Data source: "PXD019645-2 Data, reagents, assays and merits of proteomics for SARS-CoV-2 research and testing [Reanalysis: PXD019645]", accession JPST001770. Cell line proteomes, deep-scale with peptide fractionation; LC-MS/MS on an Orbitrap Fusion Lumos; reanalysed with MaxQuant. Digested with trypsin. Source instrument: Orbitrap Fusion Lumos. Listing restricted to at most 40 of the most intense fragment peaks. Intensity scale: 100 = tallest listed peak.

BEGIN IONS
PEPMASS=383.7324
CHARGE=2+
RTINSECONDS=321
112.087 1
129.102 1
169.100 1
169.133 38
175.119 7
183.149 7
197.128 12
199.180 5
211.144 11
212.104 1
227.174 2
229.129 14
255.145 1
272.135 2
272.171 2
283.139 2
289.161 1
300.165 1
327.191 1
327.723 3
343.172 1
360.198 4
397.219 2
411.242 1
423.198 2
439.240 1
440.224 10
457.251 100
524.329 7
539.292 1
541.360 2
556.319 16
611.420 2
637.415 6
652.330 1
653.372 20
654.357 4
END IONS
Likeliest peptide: IPVPANR
Assignment confidence: near certain
Other contenders: none in contention
Calculated monoisotopic mass: 765.4497 Da; Precursor error: +0.7 ppm; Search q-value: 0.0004
Fragment assignments: 112.09 R-NH3 immonium, 169.13 internal PV-CO, 175.12 y1, 183.15 a2, 197.13 internal PV, 211.14 b2, 229.13 y4^2, 272.14 y2-NH3, 283.14 internal PAN, 289.16 y2, 327.19 y6^2, 343.17 y3-NH3, 360.20 y3, 439.24 y4-H2O, 440.22 y4-NH3, 457.25 y4, 539.29 y5-NH3, 556.32 y5, 653.37 y6